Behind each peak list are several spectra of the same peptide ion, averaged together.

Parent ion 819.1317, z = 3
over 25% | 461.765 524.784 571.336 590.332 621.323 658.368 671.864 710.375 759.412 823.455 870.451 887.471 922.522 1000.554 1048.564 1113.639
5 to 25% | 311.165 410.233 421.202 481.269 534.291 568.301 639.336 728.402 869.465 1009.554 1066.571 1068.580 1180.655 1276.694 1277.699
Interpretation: NPVVASAALVSGIYLLQTSPEVVK
Confidence in the match: 99%
Formula: C112H187N27O34; Share of listed intensity explained: 83%; Bonds covered: 17 of 23
Assignments:
b3 311.165
b4 410.233
internal SGIY 421.202
b5 481.269
b6 568.301
y5 571.336
b7-H2O 621.323
b7 639.336
y6 658.368
b8 710.375
y7 759.412
b9 823.455
y8-H2O 869.465
y8-NH3 870.451
y8 887.471
b10 922.522
y9 1000.554
b11 1009.554
b12-H2O 1048.564
b12 1066.571
y10 1113.639
y11 1276.694
y11 isotope 1277.699

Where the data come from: Sample organism: Zea mays. The data were collected using CID fragmentation.